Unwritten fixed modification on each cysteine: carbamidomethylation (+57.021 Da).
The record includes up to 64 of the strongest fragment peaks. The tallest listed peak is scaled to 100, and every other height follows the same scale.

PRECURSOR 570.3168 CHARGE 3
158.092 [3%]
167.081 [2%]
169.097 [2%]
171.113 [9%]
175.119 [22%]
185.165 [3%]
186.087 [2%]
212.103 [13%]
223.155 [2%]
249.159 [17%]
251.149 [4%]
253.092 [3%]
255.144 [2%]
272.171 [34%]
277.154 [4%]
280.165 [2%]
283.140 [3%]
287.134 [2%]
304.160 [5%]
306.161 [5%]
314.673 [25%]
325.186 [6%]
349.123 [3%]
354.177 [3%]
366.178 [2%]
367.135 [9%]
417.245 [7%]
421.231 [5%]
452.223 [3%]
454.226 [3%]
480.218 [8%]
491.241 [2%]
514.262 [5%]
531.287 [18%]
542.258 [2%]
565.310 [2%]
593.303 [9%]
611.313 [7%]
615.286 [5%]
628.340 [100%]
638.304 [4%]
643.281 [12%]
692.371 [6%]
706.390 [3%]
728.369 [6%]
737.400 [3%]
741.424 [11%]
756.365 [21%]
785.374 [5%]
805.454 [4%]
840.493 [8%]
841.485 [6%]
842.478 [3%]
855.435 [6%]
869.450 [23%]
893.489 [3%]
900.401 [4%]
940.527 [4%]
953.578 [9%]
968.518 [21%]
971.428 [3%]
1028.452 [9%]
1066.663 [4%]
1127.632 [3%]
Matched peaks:
175.119: y1+
304.160: y2+
417.245: y3+
531.287: y4+
628.340: y5+
314.673: y5++
741.424: y6+
840.493: y7+
953.578: y8+
1066.663: y9+
277.154: b2+
643.281: b5+
756.365: b6+
869.450: b7+
968.518: b8+
158.092: y1-NH3+
287.134: y2-NH3+
514.262: y4-NH3+
611.313: y5-NH3+
306.161: y5-NH3++
249.159: a2+
615.286: a5+
728.369: a6+
940.527: a8+
212.103: internal PN
223.155: internal HL-CO
251.149: internal HL
253.092: internal DH
325.186: internal IPN
366.178: internal DHL
367.135: internal NDH
454.226: internal PNIE
480.218: internal INDH
Match: YINDHLLVIPNIER, 0.99
Modifications: none; Monoisotopic mass: 1707.9308 Da; Precursor mass error: -1.3 ppm; Share of listed intensity explained: 73%; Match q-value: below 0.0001; Measured neutral mass: 1707.929 Da; Residues the ladder does not order: Y1-I2, N3-H5

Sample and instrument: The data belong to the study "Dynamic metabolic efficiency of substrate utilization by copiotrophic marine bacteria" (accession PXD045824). The study covers Alteromonas macleodii and Ruegeria pomeroyi DSS-3. Recorded for this sample: strain: DSS-3; material: cells; medium: acetate. Peptides were produced with trypsin as the protease. The data come from Orbitrap Fusion.